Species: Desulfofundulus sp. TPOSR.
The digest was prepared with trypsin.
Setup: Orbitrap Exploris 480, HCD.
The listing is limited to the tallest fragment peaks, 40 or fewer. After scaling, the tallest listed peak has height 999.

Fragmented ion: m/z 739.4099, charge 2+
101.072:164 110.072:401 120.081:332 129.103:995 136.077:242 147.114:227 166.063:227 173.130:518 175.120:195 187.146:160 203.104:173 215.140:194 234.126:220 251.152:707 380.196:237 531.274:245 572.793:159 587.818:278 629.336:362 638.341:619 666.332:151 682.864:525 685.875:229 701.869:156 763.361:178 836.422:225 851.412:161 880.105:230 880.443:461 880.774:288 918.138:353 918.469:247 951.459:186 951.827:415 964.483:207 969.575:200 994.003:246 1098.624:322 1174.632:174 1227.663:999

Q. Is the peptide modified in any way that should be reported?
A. Nope.

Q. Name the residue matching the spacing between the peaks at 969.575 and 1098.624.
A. The spacing comes out at 129.049. That corresponds to glutamate (E), residue mass 129.043.

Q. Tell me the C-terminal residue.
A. A (alanine).

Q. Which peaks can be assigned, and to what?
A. {"y9": 969.58, "y10 +E": 1098.62, "y11 +E": 1227.66, "y12^2 +H": 682.86, "b2 +IH": 251.15, "b3 +E": 380.20, "b7": 851.41, "b8 +I": 964.48, "b9^2 +P": 531.27, "b10 +L": 1174.63, "b10^2": 587.82, "b11^2 +T": 638.34, "b11-H2O^2": 629.34, "b12-H2O^2": 685.88, "int. LT-CO": 187.15, "int. LT": 215.14, "imm H": 110.07}

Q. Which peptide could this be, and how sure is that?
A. IHEEGERIPLTIA (confidence 99%)

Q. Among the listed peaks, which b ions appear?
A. b2, b3, b7, b8, b9, b10 and b11.

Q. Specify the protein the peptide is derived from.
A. Sulfide/dihydroorotate dehydrogenase-like FAD/NAD-binding protein (GFC01_07410, A0A6N7IRF3, Desulfofundulus thermobenzoicus), residues 38 to 50 (not unique: other genes encoding it, 1).